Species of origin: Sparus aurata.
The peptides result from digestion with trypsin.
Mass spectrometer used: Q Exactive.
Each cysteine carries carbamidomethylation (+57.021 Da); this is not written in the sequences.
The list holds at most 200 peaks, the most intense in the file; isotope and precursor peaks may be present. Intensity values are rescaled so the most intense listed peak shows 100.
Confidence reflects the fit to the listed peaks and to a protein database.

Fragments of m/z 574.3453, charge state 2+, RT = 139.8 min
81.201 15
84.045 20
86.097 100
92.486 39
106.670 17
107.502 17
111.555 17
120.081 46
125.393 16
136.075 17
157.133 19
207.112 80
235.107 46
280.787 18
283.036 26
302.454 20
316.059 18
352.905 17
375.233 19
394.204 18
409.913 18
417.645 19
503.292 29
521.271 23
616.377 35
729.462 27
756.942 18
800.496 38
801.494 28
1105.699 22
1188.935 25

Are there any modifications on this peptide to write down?
No, there is none to report.

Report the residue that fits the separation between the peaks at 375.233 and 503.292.
Observed difference: 128.059. Matching residue: glutamine (Q). Residue mass: 128.059.

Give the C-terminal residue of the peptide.
R, arginine.

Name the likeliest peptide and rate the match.
SFLALIQSIR
Confidence: 99%

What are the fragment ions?
375.233: y3, 503.292: y4, 616.377: y5, 729.462: y6, 800.496: y7, 235.107: b2, 207.112: a2, 84.045: immonium Q-NH3, 86.097: immonium L/I, 120.081: immonium F, 801.494: y7 isotope

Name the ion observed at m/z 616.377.
The peak at m/z 616.377 is the ion y5, which here means the last 5 residues (IQSIR), charge 1+.